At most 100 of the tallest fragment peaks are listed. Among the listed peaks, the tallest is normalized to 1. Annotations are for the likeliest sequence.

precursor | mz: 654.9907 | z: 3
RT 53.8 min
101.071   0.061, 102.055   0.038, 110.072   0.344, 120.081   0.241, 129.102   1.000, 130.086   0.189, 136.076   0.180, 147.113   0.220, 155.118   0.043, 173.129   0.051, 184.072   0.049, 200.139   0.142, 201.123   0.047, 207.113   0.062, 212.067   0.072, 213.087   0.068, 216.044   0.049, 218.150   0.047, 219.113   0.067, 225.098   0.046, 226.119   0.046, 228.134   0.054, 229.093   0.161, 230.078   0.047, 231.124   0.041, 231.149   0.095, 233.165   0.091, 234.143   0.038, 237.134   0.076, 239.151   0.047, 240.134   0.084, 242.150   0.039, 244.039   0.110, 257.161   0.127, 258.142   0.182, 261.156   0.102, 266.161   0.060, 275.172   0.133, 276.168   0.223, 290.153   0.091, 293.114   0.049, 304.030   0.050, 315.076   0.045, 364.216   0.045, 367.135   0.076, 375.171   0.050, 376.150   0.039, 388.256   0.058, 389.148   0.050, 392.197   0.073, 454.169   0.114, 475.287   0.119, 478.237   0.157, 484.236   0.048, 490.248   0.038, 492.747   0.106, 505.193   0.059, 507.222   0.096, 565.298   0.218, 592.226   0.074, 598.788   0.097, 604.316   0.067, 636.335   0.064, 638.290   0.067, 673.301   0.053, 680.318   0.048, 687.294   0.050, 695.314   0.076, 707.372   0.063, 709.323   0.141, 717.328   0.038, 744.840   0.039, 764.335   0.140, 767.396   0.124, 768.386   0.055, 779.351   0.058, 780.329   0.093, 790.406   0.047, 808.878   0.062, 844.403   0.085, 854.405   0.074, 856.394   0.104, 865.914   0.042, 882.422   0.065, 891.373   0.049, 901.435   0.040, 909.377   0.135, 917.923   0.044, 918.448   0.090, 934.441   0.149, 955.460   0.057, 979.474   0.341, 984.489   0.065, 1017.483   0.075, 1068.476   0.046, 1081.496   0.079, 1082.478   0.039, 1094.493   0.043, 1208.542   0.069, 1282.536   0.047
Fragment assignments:
ion	m/z
y1-H2O	129.10
imm(H)	110.07
y8	979.47
imm(F)	120.08
b2	276.17
y1	147.11
y1-NH3	130.09
y2-NH3	258.14
imm(Y)	136.08
y2	275.17
b5-H2O++	257.16
y6	767.40
y4	475.29
internal-SHND	454.17
b9++	492.75
b11++	598.79
y15++	844.40
internal-HND	367.14
internal-PDYES	592.23
y10	1208.54
b9	984.49
y7	882.42
y14++	808.88
imm(Q)	101.07
internal-PDYE	505.19
y3	388.26
b14-H2O++	779.35
y11++	673.30
b12++	680.32
b9-NH3++	484.24
y16++	917.92
y9	1094.49
internal-PDY	376.15
b13++	744.84
imm(E)	102.06
y8++	490.25
Putative peptide: KFAALSHNDPDYESIQK
P(correct): 99%
Calculated mass: 1961.9483 Da
Explained intensity: 51%
Cleavages seen: 14 of 16
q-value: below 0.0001
Observed mass: 1961.950 Da
Probably co-isolated: FLKHEANDVEC[+57.0215]IDMNK (3+, m/z 654.97): y2 261.16, y3 392.20, y4 507.22, y7 909.38, b8 955.46

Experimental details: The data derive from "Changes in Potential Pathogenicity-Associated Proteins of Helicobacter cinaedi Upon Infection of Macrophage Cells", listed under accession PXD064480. Sample organism: Helicobacter cinaedi CCUG 18818 = ATCC BAA-847. The sample: strain: ATCC BAA-847. The digestion used trypsin. Analysis was carried out on Q Exactive HF.